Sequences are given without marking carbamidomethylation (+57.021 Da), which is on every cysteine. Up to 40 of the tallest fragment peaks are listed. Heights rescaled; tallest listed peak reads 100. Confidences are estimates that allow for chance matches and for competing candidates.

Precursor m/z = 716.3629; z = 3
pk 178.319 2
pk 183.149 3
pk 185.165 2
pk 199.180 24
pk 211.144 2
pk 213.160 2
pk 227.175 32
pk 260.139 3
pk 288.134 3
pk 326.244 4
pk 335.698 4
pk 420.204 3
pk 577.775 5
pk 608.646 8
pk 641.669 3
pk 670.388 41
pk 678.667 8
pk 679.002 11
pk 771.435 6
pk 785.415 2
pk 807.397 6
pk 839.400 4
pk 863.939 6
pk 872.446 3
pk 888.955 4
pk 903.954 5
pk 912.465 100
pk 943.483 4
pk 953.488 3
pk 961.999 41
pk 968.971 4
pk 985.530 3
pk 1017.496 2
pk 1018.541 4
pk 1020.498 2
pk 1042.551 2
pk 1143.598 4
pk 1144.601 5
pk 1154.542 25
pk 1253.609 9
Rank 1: IPCGLEATKEQELMDLTAK [60%]
Precursor neutral mass: 2146.067 Da
Fragment annotation: a2 (183.149), b2 (211.144), y18(3+) (678.667), y18(3+) isotope (679.002), y16(2+) (888.955), b9-NH3 (953.488), y17(2+) (968.971), y18(2+) (1017.496)

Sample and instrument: Recorded for this sample: organism: Homo sapiens; method: Orbitrap Fusion Lumos, trypsin digest, EThcD. Digestion enzyme: trypsin. MS2 fragmentation method: HCD.